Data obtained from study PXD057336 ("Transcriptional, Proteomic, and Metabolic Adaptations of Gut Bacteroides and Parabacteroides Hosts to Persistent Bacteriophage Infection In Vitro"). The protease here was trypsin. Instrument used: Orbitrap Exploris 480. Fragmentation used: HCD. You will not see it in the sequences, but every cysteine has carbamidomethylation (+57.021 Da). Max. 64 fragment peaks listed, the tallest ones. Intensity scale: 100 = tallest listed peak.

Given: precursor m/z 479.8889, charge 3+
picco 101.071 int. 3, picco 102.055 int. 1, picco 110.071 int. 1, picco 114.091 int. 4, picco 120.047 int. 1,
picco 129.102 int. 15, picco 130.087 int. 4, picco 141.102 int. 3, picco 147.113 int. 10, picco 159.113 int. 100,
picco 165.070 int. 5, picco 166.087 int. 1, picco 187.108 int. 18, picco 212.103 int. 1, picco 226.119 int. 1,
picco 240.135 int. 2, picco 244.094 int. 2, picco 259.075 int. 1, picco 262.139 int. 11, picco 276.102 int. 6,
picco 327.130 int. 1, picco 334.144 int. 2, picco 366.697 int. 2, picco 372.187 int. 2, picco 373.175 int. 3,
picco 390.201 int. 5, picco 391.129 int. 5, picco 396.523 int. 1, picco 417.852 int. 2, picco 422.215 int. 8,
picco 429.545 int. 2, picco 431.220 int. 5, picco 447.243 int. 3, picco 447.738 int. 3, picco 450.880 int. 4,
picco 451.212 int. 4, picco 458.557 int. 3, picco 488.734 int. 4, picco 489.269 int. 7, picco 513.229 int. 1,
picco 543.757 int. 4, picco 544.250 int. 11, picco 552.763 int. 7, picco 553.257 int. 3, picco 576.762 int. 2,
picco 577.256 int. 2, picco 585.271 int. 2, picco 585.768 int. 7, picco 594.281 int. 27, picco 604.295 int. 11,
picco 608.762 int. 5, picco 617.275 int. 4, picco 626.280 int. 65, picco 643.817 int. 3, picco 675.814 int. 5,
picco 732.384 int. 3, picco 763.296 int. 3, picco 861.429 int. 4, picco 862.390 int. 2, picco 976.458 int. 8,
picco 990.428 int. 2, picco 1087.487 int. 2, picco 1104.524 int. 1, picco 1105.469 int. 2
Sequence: SVM[Oxidation]QDEKDVQDK
ID confidence: almost certain, 99%
Elemental formula: C57H96N16O25S
Calculated mass: 1436.6453 Da
Mass error: -0.3 ppm
Intensity explained: 86%
Backbone bonds with an ion: 11 of 11
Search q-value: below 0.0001
Observed mass: 1436.645 Da
Residues the ladder does not order: none
Peaks accounted for:
* 147.11 = y1 +K
* 262.14 = y2 +D
* 390.20 = y3 +Q
* 489.27 = y4 +V
* 604.30 = y5 +D
* 732.38 = y6 +K
* 366.70 = y6^2
* 861.43 = y7 +E
* 431.22 = y7^2
* 976.46 = y8 +D
* 488.73 = y8^2
* 1104.52 = y9 +Q
* 552.76 = y9^2
* 626.28 = y10^2 +M[Oxidation]
* 417.85 = y10^3
* 675.81 = y11^2 +V
* 450.88 = y11^3
* 187.11 = b2 +SV
* 334.14 = b3 +M[Oxidation]
* 129.10 = y1-H2O
* 130.09 = y1-NH3
* 372.19 = y3-H2O
* 373.18 = y3-NH3
* 422.22 = y7-H2O^2
* 1087.49 = y9-NH3
* 543.76 = y9-H2O^2
* 544.25 = y9-NH3^2
* 594.28 = y10-CH4SO^2
* 617.28 = y10-H2O^2
* 643.82 = y11-CH4SO^2
* 513.23 = b5-CH4SO
* 159.11 = a2
* 458.56 = p-CH4SO^3
* 244.09 = int(QD)
* 276.10 = int(M[Oxidation]Q)
* 391.13 = int(M[Oxidation]QD)
* 101.07 = Imm-Q
* 102.06 = Imm-E
* 451.21 = y11^3 13C